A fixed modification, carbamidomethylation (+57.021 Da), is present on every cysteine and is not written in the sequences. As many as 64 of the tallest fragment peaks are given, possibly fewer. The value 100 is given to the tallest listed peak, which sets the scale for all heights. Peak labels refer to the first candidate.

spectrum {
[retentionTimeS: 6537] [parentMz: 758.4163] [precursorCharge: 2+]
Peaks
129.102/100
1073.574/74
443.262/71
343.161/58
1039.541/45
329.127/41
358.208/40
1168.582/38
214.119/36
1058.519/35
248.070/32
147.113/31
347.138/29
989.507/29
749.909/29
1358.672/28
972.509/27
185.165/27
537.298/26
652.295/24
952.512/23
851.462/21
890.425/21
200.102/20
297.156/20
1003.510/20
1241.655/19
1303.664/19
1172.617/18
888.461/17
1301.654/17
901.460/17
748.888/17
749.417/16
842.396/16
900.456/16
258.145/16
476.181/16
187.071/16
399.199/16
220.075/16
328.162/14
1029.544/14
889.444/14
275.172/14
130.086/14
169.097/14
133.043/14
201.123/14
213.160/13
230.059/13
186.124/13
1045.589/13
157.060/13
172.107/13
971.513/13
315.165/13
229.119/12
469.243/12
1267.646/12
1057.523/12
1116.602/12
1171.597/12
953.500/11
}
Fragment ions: y1-H2O 129.102, b9 1073.574, y4 443.262, y1 147.113, precursor-NH3^2+ 749.909, b9^2+ 537.298, int(PAQ) 297.156, b11 1241.655, precursor-H2O^2+ 749.417, y2-NH3 258.145, y2 275.172, y1-NH3 130.086
Candidate: RQEIFQGLTPAQK
Reliability: moderate, 65%
Other contenders: LVSNLTGM(ox)VVQPNK - very low, 10%

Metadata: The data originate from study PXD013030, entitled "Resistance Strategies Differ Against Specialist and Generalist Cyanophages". Sample conditions: organism: Synechococcus; treatment: cyanophage infection. Proteins were subjected to digestion with trypsin. Which instrument and fragmentation? Q Exactive and HCD.